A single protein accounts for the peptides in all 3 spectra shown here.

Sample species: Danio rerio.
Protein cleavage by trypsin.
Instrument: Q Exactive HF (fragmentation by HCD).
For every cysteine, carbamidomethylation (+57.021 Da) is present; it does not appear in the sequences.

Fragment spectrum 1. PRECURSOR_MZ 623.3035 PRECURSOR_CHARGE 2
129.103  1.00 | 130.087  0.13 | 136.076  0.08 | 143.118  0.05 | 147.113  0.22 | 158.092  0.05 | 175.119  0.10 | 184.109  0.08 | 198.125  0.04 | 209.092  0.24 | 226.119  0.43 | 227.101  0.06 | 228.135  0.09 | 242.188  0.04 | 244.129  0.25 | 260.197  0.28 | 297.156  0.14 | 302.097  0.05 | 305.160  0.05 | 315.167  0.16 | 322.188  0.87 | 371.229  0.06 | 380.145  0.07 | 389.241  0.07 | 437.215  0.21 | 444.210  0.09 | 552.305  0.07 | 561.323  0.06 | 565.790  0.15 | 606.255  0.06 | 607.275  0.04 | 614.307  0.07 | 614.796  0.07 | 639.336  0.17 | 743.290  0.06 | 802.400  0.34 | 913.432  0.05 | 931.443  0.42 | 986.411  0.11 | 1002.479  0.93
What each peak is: 129.103 [y1-H2O] | 1002.479 [y8] | 226.119 [b2-H2O] | 931.443 [y7] | 802.400 [y6] | 260.197 [y2] | 244.129 [b2] | 147.113 [y1] | 639.336 [y5] | 315.167 [b3] | 565.790 [y9++] | 297.156 [b3-H2O] | 130.087 [y1-NH3] | 986.411 [b8] | 444.210 [b4] | 136.076 [immonium Y] | 552.305 [y4] | 389.241 [y3] | 614.796 [p-NH3++] | 380.145 [internal EYS] | 371.229 [y3-H2O] | 227.101 [b2-NH3] | 913.432 [y7-H2O] | 242.188 [y2-H2O] | 607.275 [b5]
Peptide: DKAEYSYELK
Certainty: confident

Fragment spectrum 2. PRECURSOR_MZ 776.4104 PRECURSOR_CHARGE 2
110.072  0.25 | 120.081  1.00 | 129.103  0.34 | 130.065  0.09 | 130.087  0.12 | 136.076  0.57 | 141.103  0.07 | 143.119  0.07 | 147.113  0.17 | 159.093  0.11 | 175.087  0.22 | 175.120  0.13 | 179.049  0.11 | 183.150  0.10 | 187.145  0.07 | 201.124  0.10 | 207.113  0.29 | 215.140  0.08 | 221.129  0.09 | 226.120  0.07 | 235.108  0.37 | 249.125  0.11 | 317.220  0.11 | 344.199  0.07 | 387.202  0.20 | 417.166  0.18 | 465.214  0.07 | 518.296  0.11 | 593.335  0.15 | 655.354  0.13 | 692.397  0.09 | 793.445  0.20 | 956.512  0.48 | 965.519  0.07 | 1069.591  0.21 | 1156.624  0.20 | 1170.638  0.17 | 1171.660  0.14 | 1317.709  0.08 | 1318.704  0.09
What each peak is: 120.081 [immonium F] | 136.076 [immonium Y] | 956.512 [y8] | 235.108 [b2] | 129.103 [y1-H2O] | 207.113 [a2] | 1069.591 [y9] | 793.445 [y7] | 1170.638 [y10] | 147.113 [y1] | 593.335 [y5] | 130.087 [y1-NH3] | 317.220 [y3] | 249.125 [internal FT] | 201.124 [internal TV] | 1318.704 [y11 13C] | 692.397 [y6] | 221.129 [internal FT-CO] | 215.140 [internal TL] | 1317.709 [y11] | 465.214 [b4-H2O] | 187.145 [internal TL-CO]
Peptide: YAFTLYTVFEGLK
Certainty: confident

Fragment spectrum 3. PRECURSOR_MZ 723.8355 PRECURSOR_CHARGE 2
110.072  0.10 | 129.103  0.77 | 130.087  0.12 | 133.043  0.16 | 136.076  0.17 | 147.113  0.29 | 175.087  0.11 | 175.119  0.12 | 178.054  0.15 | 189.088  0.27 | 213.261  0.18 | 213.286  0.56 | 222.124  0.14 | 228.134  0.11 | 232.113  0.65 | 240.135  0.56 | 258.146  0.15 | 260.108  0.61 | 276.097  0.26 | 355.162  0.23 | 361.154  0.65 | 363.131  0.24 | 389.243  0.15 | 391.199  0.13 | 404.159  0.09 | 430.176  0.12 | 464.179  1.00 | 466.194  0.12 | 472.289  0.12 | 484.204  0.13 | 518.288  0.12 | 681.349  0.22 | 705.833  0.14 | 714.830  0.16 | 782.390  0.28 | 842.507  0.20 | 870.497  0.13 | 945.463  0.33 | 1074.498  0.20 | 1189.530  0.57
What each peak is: 129.103 [y1-H2O] | 1189.530 [y9] | 240.135 [b2-H2O] | 945.463 [y7] | 147.113 [y1] | 782.390 [y6] | 355.162 [b3-H2O] | 681.349 [y5] | 1074.498 [y8] | 136.076 [immonium Y] | 714.830 [p-H2O++] | 258.146 [b2] | 389.243 [y3] | 484.204 [b4-H2O] | 130.087 [y1-NH3] | 518.288 [y4]
Peptide: EKDEYTYELEK
Certainty: confident

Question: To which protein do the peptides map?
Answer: protein-tyrosine-phosphatase (LOC569071, A0A8M3ANF4).

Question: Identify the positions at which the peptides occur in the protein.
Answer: DKAEYSYELK (132-141), YAFTLYTVFEGLK (253-265), EKDEYTYELEK (300-310).

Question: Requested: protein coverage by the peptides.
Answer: The sequence coverage is 34 of 1061 residues, equal to 3%.